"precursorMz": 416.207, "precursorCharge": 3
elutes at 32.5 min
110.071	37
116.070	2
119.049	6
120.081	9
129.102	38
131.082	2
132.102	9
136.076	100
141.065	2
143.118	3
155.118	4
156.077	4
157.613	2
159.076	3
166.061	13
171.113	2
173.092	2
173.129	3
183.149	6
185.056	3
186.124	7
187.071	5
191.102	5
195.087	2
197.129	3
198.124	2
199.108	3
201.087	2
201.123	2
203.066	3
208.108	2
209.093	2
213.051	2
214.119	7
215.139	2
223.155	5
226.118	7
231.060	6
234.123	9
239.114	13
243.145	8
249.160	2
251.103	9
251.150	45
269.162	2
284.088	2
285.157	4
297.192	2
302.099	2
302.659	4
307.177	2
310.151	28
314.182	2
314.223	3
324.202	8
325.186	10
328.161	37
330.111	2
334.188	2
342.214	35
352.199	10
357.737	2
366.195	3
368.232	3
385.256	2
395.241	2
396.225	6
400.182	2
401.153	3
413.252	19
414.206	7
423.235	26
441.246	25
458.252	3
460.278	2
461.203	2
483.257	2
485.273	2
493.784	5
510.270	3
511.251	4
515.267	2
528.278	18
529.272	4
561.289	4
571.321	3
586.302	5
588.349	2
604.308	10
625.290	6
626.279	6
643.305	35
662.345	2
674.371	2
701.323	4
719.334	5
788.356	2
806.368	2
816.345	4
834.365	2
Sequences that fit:
1. KNVADDYIHTA (confidence 99%)
Theoretical neutral mass: 1245.5990 Da | Backbone bonds with an ion: 8 of 10 | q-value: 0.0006 | Organism: Homo sapiens | Stretches of unproven order: K1-N2, T10-A11
Explained peaks: y2 at 191.102; y3 at 328.161; y4 at 441.246; y5 at 604.308; y5 2+ at 302.659; y6 at 719.334; y7 at 834.365; b2 at 243.145; b3 at 342.214; b4 at 413.252; b5 at 528.278; b6 at 643.305; b7 at 806.368; y2-H2O at 173.092; y3-H2O at 310.151; y4-H2O at 423.235; y5-H2O at 586.302; y6-H2O at 701.323; y7-H2O at 816.345; b2-NH3 at 226.118; b3-H2O at 324.202; b3-NH3 at 325.186; b4-H2O at 395.241; b4-NH3 at 396.225; b4-H2O 2+ at 198.124; b5-H2O at 510.270; b5-NH3 at 511.251; b6-H2O at 625.290; b6-NH3 at 626.279; b7-H2O at 788.356; a3 at 314.223; a4 at 385.256; internal VA-CO at 143.118; internal AD-CO at 159.076; internal VA at 171.113; internal NV-CO at 186.124; internal AD at 187.071; internal DD-CO at 203.066; internal NV at 214.119; internal IH-CO at 223.155; internal DD at 231.060; internal HT at 239.114; internal IH at 251.150; internal NVA at 285.157; internal ADD at 302.099; internal IHT-H2O at 334.188; internal IHT at 352.199; internal NVAD at 400.182; imm. H at 110.071; imm. Y at 136.076

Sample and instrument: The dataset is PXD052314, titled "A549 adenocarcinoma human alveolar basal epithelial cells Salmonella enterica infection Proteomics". Organisms in this study: Escherichia coli and Homo sapiens. Conditions of this sample: strain: A549; material: cells. Digestion enzyme: none used. Peptides were fragmented with HCD and the spectra were recorded on Orbitrap Exploris 480.